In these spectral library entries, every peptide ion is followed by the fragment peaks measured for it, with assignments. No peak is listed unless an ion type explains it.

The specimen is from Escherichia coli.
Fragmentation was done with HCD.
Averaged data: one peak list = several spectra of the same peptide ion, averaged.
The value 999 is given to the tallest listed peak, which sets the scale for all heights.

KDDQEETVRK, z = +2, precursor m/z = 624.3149
201.123 <148>[int TV] 226.118 <134>[b2-H2O]
227.102 <62>[b2-NH3] 244.129 <158>[b2]
303.214 <83>[y2] 341.146 <53>[b3-H2O]
342.129 <54>[b3-NH3] 359.156 <248>[b3]
470.189 <55>[b4-NH3] 502.754 <95>[y8++]
503.330 <154>[y4] 551.262 <202>[b9++]
551.757 <203>[y9-NH3++] 560.268 <999>[y9++]
615.310 <327>[p-H2O++] 615.804 <605>[p-NH3++]
632.373 <227>[y5] 761.414 <255>[y6]
872.450 <95>[y7-NH3] 889.473 <336>[y7]
1004.500 <380>[y8] 1101.522 <58>[b9]
1102.508 <77>[y9-NH3] 1119.528 <635>[y9]
Confidence in the match: 0.99

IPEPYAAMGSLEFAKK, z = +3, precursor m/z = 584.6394
129.103 <785>[y1-H2O] 130.087 <146>[y1-NH3]
136.077 <448>[Y immonium] 147.114 <240>[y1]
173.130 <135>[int SL-CO] 183.151 <224>[a2]
200.141 <174>[int AK] 201.125 <105>[int SL]
211.146 <245>[b2] 233.130 <387>[int PY-CO]
261.125 <305>[int PY] 275.210 <222>[y2]
332.163 <434>[int PYA] 340.190 <122>[b3]
346.247 <170>[y3] 403.200 <374>[int PYAA]
440.255 <126>[y8++] 487.222 <114>[int PEPY]
493.317 <374>[y4] 505.775 <106>[y9++]
558.259 <218>[int PEPYA] 600.306 <103>[b5]
622.360 <420>[y5] 629.297 <486>[int PEPYAA]
671.344 <231>[b6] 706.870 <765>[y13++]
735.445 <223>[y6] 742.383 <419>[b7]
762.387 <106>[y14-H2O++] 822.478 <238>[y7]
861.489 <105>[y8-H2O] 879.499 <999>[y8]
1010.540 <389>[y9] 1081.578 <284>[y10]
1152.617 <300>[y11] 1412.731 <120>[y13]
Confidence in the match: 0.99

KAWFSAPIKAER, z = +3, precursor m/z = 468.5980
102.056 <305>[E immonium] 120.082 <854>[F immonium]
159.093 <493>[W immonium] 175.120 <999>[y1]
357.223 <577>[y6++] 375.201 <487>[y3]
503.297 <871>[y4] 509.792 <369>[y9++]
516.266 <286>[b4-NH3] 602.832 <234>[y10++]
616.387 <301>[y5] 691.360 <422>[b6]
713.438 <969>[y6] 871.505 <627>[y8]
1018.574 <384>[y9]
Confidence in the match: 0.99